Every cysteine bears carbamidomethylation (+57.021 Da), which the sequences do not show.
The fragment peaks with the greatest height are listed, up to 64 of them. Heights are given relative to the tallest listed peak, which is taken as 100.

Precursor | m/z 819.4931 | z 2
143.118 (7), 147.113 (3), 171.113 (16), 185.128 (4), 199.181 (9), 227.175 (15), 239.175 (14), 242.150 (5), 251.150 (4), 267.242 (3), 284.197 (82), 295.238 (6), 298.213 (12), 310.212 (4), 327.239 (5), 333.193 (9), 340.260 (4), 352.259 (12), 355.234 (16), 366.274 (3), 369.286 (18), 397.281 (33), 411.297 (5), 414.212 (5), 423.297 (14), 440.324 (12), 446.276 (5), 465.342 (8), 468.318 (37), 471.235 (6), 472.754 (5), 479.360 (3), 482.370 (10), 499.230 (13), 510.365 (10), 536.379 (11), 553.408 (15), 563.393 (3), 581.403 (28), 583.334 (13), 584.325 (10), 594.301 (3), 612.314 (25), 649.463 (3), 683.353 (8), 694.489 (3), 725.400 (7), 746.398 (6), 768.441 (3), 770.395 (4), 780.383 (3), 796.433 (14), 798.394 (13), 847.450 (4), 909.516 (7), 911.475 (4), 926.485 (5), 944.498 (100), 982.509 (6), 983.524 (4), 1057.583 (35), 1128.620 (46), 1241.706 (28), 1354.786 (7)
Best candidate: GLLLLALPTYHLWK
ID confidence: confident, 99%
Alternative assignments: none in contention
Mods: none; Chemical formula: C82H128N18O17; Monoisotopic mass: 1636.9705 Da; Error: +0.7 ppm; Cleavages seen: 12 of 13; Species: Homo sapiens
Fragment ions: a2 143.12, y1 147.11, b2 171.11, int. LA 185.13, int. LL-CO 199.18, int. LL 227.18, int. HL 251.15, b3 284.20, int. LLA 298.21, y2 333.19, int. LLL 340.26, a4 369.29, b4 397.28, int. LLLA 411.30, int. YHL 414.21, y3 446.28, y7++ 472.75, a5 482.37, int. PTYH 499.23, b5 510.37, a6 553.41, b6-H2O 563.39, b6 581.40, y4 583.33, int. PTYHL 612.31, b7 694.49, y5 746.40, int. PTYHLW 798.39, y6 847.45, y7-H2O 926.49, y7 944.50, y8 1057.58, y9 1128.62, y10 1241.71, y11 1354.79

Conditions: Organism: Homo sapiens. The peptide ions were fragmented by HCD.